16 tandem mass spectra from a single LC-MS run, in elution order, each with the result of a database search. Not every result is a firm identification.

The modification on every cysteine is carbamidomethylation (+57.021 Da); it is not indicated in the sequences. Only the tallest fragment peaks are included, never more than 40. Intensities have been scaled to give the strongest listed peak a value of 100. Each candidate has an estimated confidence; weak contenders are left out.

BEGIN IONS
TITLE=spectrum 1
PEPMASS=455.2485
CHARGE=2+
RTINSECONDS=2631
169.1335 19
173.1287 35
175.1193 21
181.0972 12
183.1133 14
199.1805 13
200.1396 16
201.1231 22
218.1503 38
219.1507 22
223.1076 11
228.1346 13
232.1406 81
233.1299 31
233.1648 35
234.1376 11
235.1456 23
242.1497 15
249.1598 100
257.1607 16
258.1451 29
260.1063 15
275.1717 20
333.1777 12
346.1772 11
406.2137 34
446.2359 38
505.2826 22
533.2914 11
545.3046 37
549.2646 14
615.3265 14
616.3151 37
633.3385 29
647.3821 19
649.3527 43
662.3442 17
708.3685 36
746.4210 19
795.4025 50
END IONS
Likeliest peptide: ISYVVDGR with an M+1 precursor
Estimated probability: 99%
Other candidates: none close
Mods: none
Measured neutral mass: 908.482 Da (M+1 peak)
Annotation: 173.1287 a2 | 175.1193 y1 | 183.1133 b2-H2O | 201.1231 b2 | 232.1406 y2 | 346.1772 b3-H2O | 446.2359 y4 | 545.3046 y5 | 708.3685 y6 | 795.4025 y7

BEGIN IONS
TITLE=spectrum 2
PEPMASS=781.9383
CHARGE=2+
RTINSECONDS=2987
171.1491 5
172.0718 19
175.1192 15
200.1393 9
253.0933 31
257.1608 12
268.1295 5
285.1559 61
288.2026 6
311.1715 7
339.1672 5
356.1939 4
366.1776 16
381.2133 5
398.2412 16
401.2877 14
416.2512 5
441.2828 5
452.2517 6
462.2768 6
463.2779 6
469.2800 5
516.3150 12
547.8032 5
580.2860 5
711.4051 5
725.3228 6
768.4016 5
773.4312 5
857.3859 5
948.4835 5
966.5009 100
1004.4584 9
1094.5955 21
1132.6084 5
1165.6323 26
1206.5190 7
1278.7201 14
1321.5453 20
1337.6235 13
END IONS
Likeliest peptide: unidentified
Measured neutral mass: 1561.862 Da

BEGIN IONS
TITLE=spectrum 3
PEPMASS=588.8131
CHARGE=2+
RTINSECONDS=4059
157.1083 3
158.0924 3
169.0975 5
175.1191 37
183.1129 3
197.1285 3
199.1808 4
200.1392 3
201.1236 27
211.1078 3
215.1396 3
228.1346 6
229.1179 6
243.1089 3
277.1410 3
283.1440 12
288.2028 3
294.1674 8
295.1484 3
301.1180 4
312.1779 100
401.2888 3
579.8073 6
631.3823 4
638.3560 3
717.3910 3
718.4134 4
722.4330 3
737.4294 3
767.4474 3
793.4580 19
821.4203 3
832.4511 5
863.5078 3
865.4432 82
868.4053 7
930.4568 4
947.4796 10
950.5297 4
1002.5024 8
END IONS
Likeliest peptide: unidentified
Measured neutral mass: 1175.612 Da

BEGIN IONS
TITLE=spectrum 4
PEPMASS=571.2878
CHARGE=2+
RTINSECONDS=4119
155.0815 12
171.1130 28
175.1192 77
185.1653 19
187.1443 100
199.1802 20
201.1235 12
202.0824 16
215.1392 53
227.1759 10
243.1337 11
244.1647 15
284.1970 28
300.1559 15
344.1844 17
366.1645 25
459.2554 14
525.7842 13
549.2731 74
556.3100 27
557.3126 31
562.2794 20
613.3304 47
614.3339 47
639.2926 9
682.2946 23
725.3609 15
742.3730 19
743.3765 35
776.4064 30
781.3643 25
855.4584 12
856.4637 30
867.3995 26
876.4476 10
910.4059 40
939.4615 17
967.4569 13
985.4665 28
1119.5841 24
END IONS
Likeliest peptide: no confident match
Measured neutral mass: 1140.561 Da

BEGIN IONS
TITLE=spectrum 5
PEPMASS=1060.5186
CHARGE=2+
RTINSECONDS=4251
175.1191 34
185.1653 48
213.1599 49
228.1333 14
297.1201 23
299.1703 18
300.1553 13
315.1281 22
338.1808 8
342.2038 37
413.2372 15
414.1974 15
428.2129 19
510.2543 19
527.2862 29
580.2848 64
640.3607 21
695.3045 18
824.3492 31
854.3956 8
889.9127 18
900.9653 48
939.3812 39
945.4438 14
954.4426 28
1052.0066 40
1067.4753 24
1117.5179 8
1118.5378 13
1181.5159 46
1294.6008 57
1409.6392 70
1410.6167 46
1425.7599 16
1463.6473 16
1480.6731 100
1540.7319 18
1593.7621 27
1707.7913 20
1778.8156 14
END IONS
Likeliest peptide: not identified
Measured neutral mass: 2119.023 Da

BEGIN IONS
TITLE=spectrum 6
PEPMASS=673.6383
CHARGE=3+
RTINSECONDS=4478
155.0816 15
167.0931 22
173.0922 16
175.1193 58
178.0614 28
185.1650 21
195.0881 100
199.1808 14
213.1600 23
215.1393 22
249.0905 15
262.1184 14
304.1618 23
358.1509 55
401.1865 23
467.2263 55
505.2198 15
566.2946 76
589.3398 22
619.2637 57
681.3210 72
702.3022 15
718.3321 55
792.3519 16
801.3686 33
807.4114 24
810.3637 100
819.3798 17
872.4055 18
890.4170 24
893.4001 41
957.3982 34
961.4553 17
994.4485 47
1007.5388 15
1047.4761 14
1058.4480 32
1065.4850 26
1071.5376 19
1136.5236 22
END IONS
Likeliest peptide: unassigned
Measured neutral mass: 2017.893 Da

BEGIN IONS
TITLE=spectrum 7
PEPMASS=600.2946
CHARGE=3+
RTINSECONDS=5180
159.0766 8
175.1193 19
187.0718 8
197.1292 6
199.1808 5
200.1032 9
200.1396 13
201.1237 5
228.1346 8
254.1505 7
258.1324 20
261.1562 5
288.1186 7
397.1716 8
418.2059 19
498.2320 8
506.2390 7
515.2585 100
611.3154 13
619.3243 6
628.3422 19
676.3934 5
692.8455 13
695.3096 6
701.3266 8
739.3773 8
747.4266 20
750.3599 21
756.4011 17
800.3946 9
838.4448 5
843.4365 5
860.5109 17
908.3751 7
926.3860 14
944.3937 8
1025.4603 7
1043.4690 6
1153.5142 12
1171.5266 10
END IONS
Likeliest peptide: EGIDYAATTVQLPGGER plus a sodium ion in place of a proton (+21.982 Da), site not determined
Estimated probability: 90%
Other candidates: none close
Measured neutral mass: 1797.862 Da
Annotation: 159.0766 a2 | 175.1193 y1 | 187.0718 b2 | 200.1396 internal VQ-CO | 201.1237 internal TV | 228.1346 internal VQ | 258.1324 y5++ | 418.2059 y4 | 498.2320 y5-NH3 | 515.2585 y5 | 611.3154 y6-NH3 | 628.3422 y6 | 739.3773 y7-NH3 | 750.3599 y14++ | 756.4011 y7 | 838.4448 y8-NH3 | 926.3860 b9-H2O | 944.3937 b9 | 1025.4603 b10-H2O | 1043.4690 b10 | 1153.5142 b11-H2O | 1171.5266 b11

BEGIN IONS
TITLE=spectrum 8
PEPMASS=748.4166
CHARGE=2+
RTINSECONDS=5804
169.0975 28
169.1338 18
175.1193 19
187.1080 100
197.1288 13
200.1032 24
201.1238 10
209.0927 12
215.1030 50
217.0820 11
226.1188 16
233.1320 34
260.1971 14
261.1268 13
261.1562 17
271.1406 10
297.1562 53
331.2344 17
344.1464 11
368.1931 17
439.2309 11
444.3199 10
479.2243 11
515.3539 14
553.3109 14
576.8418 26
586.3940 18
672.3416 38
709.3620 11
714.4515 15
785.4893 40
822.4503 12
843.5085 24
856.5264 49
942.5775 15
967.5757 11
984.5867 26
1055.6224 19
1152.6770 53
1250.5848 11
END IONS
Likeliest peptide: YGGQFVTAGNILVR with an M+1 precursor
Estimated probability: 60%
Other candidates: AAGPVAAQNQTRRR 10%; something else 30%
More than one sequence is compatible with the scan.
Measured neutral mass: 1494.819 Da (M+1 peak)
Annotation for the first candidate: 175.1193 y1 | 843.5085 y8 | 942.5775 y9

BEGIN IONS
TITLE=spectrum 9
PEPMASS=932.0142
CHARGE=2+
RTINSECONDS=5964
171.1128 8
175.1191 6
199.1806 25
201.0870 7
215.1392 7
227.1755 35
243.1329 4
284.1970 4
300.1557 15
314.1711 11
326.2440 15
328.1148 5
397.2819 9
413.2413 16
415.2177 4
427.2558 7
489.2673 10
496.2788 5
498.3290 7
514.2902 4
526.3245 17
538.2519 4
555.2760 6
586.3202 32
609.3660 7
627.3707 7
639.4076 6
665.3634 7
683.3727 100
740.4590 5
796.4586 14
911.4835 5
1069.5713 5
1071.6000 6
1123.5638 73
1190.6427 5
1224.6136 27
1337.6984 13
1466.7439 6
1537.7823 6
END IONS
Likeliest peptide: LLVAETLVCVFEALTGK
Estimated probability: 85%
Other candidates: something else 15%
Mods: only the fixed ones
Measured neutral mass: 1862.014 Da
Annotation: 199.1806 a2 | 227.1755 b2 | 284.1970 internal LVA | 300.1557 internal VAE | 314.1711 internal EAL | 326.2440 b3 | 397.2819 b4 | 413.2413 internal LVAE | 415.2177 internal AETL | 498.3290 a5 | 526.3245 b5 | 609.3660 b6-H2O | 627.3707 b6 | 740.4590 b7 | 1123.5638 y10 | 1337.6984 y12 | 1466.7439 y13 | 1537.7823 y14

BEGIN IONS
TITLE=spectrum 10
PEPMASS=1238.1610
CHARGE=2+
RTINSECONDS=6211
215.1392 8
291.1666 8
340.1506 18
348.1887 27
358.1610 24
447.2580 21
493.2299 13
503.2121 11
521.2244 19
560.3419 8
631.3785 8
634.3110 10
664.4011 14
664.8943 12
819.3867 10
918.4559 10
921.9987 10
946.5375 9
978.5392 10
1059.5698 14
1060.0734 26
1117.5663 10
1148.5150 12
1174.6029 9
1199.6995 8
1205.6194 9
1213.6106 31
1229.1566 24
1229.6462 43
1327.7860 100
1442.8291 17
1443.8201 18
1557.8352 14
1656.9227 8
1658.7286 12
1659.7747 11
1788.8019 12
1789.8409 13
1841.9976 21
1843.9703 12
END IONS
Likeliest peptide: ELEYLAGAVSN[+0.9840]PKRPFAAIVGGSK
Estimated probability: 85%
Other candidates: something else 15%
Mods: deamidation on N11
Measured neutral mass: 2474.307 Da
Annotation: 215.1392 a2 | 291.1666 y3 | 348.1887 y4 | 447.2580 y5 | 560.3419 y6 | 631.3785 y7 | 664.4011 y13++ | 946.5375 y10 | 1229.1566 p-H2O++ | 1229.6462 p-NH3++ | 1327.7860 y13

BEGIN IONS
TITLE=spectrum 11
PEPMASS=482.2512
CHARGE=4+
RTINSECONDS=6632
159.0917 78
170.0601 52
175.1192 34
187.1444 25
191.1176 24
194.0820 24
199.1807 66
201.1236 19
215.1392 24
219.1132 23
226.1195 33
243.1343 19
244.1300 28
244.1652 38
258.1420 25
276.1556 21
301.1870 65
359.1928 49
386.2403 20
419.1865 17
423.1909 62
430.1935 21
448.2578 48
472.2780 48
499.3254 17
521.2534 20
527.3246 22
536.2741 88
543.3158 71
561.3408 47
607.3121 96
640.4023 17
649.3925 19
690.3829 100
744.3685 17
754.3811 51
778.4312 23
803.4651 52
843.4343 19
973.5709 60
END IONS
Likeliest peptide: no confident match
Measured neutral mass: 1924.976 Da

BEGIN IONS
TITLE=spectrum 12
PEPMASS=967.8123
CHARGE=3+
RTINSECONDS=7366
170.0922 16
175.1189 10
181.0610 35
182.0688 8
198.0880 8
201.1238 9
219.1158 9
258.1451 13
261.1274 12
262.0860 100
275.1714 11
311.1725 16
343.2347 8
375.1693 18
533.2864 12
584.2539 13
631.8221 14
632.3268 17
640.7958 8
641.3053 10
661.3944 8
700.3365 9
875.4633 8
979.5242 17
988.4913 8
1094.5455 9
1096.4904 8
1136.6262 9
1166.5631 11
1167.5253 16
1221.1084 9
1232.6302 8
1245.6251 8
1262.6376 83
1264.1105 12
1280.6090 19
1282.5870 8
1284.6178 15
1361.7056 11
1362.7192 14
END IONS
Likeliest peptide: NMISGSAQADVALLM[+15.9949]VPADGNFTTAIQK with a sodium ion in place of a proton (+21.982 Da) (unlocalised)
Estimated probability: 25%
Other candidates: NM[+15.9949]ISGSAQADVALLMVPADGNFTTAIQK and a sodium ion in place of a proton (+21.982 Da), position not fixed by the fragments 15%; something else 60%
These differ only in where the modification sits.
Measured neutral mass: 2900.415 Da
Annotation for the first candidate: 258.1451 y2-NH3 | 275.1714 y2 | 631.8221 y12++ | 632.3268 y12++ 13C | 661.3944 y6 | 979.5242 y9 | 1094.5455 y10 | 1096.4904 b11 | 1167.5253 b12 | 1245.6251 y12-NH3 | 1262.6376 y12 | 1280.6090 b13 | 1361.7056 y13 | 1362.7192 y13 13C

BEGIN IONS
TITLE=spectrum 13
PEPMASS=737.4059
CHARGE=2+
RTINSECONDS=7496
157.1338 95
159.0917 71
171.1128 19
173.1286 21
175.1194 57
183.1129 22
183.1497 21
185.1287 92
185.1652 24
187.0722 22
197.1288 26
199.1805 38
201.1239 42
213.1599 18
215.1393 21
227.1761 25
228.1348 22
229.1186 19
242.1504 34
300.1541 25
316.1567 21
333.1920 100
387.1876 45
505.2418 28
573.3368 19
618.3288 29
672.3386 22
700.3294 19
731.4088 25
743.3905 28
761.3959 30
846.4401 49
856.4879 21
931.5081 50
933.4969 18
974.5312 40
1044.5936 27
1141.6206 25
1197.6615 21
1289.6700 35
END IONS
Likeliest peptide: GELQLGILVENMR with an M+2 precursor
Estimated probability: 98%
Other candidates: none close
Mods: none
Measured neutral mass: 1472.797 Da (M+2 peak)
Annotation: 175.1194 y1 | 187.0722 b2 | 300.1541 b3 | 743.3905 y6-H2O | 761.3959 y6 | 931.5081 y8 | 1044.5936 y9

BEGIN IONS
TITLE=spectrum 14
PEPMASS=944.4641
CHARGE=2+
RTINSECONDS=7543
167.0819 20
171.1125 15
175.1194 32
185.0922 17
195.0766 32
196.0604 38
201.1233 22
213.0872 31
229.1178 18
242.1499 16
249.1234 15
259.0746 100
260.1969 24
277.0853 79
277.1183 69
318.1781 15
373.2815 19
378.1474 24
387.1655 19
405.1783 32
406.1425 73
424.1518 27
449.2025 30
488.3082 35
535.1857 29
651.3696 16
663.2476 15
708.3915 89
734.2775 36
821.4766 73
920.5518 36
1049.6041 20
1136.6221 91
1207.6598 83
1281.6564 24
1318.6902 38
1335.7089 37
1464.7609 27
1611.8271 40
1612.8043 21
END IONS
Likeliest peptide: unknown
Measured neutral mass: 1886.914 Da

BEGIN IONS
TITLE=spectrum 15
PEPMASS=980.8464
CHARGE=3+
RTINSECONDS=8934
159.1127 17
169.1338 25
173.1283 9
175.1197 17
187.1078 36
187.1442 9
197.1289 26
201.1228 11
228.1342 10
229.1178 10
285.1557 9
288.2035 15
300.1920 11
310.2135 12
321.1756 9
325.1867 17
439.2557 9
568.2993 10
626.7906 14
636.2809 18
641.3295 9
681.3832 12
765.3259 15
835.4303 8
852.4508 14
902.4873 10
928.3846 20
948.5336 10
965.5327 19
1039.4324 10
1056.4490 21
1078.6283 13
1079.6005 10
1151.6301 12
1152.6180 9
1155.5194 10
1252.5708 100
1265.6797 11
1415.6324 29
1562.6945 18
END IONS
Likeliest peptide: SVLPVIEELNGLLFYPVQYEGEESSK with an M+1 precursor
Estimated probability: 45%
Other candidates: SVLPVIEELN[+0.9840]GLLFYPVQYEGEESSK 45%
The 1 Da shift has two readings: isotope or deamidation.
Measured neutral mass: 2939.517 Da (M+1 peak)
Annotation for the first candidate: 159.1127 a2 | 169.1338 internal PV-CO | 187.1078 b2 | 197.1289 internal PV | 228.1342 internal LN | 285.1557 internal LNG | 300.1920 b3 | 310.2135 internal VLP | 321.1756 y3 | 325.1867 internal PVQ | 439.2557 internal PVIE | 568.2993 internal PVIEE | 626.7906 y11++ | 636.2809 y6 | 681.3832 internal PVIEEL | 765.3259 y7 | 928.3846 y8 | 1056.4490 y9 | 1151.6301 b11 | 1155.5194 y10 | 1252.5708 y11 | 1415.6324 y12 | 1562.6945 y13

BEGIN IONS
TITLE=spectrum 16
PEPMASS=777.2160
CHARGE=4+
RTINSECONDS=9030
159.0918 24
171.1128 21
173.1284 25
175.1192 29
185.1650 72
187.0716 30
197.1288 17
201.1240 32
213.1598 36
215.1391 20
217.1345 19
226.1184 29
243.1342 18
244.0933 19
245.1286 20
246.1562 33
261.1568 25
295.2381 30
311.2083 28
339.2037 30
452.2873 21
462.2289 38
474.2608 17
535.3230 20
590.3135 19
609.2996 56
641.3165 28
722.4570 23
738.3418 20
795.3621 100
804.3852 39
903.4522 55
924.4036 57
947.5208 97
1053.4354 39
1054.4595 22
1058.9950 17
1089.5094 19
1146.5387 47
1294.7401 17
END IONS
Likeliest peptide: VIPNKLLGVLSMAAVPAGLITVPFIESINK with an M+1 precursor
Estimated probability: 55%
Other candidates: something else 45%
Measured neutral mass: 3104.835 Da (M+1 peak)
Annotation: 185.1650 a2 | 213.1598 b2 | 226.1184 internal PAG | 261.1568 y2 | 339.2037 internal AAVP | 452.2873 internal PAGLI | 474.2608 y8++ | 535.3230 b5-NH3 | 590.3135 y5 | 947.5208 y8

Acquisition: Enzyme: trypsin. Note that the instrument was Q Exactive.